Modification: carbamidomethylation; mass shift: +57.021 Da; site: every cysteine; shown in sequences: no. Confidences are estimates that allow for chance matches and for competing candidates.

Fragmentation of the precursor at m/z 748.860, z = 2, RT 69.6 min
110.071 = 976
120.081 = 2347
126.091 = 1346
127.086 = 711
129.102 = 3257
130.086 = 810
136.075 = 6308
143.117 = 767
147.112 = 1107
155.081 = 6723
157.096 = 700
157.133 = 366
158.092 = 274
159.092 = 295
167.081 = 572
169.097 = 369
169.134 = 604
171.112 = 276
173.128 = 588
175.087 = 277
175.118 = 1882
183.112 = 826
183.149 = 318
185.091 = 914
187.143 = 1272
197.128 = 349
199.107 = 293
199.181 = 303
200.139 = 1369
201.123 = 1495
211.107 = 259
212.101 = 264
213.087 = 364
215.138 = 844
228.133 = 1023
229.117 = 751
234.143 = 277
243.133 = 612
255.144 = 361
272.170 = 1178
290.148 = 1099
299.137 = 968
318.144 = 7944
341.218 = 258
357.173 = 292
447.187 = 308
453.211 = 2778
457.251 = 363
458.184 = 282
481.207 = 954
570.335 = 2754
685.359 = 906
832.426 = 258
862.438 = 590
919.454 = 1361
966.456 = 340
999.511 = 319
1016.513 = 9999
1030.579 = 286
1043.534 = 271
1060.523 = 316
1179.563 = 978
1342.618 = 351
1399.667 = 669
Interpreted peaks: 175.118 is y1; 272.170 is y2; 457.251 is y4; 570.335 is y5; 685.359 is y6; 832.426 is y7; 919.454 is y8; 1016.513 is y9; 1179.563 is y10; 1342.618 is y11; 1399.667 is y12; 155.081 is b2; 318.144 is b3; 481.207 is b4; 158.092 is y1-NH3; 255.144 is y2-NH3; 127.086 is a2; 290.148 is a3; 453.211 is a4; 143.117 is int(LG-CO); 157.096 is int(PS-CO); 167.081 is int(PS-H2O); 171.112 is int(LG); 185.091 is int(PS); 201.123 is int(DL-CO); 229.117 is int(DL); 447.187 is int(PSFD); 120.081 is imm. F; 136.075 is imm. Y
Likeliest peptide: PGYYPSFDLGQPR, 0.99
Theoretical neutral mass: 1495.7096 Da
Source protein: Chloroplast light harvesting protein (PANT1444_LOCUS8751, A0A7S0EKQ4)
Location: 184-196
Species: Phaeocystis antarctica
Neutral mass: 1495.705 Da
Order not shown by the fragments: G10-Q11

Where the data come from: The sample was obtained from Phaeocystis antarctica. Enzyme used for proteolysis: trypsin. The instrument used was Q Exactive.